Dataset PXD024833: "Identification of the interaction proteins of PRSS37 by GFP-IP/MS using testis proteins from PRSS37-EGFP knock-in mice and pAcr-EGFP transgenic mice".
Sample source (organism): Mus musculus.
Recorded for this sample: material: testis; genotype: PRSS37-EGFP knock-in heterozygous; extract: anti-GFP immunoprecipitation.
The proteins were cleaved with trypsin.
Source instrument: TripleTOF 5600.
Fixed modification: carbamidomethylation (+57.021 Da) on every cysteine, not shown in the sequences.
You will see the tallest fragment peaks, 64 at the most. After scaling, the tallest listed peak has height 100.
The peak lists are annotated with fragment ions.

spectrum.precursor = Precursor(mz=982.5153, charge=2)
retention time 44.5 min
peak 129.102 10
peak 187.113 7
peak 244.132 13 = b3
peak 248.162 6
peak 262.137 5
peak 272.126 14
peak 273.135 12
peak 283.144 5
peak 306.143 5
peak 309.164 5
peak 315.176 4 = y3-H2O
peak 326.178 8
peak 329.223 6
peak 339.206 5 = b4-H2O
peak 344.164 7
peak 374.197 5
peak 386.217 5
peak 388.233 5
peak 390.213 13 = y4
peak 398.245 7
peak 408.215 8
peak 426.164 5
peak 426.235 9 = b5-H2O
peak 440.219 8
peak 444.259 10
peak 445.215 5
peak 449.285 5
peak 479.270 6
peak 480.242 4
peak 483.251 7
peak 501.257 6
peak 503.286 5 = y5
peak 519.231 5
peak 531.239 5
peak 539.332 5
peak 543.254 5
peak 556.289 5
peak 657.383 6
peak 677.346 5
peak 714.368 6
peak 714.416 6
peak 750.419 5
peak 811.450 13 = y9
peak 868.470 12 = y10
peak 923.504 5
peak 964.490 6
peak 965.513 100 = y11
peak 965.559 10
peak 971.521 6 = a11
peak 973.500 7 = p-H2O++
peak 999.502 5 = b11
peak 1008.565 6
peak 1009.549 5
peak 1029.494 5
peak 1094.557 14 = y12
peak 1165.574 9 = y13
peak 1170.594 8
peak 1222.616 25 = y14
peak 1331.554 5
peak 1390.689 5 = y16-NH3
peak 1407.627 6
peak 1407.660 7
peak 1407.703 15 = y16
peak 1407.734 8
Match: SVGISLGQGAEPGPGPGLGASR (90%)
Precursor mass error: +1.9 ppm; Intensity explained: 47%; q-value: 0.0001; Organism: Mus musculus; Order not shown by the fragments: S1-G3, I4-L6, G7-Q8, P14-G17, G19-R22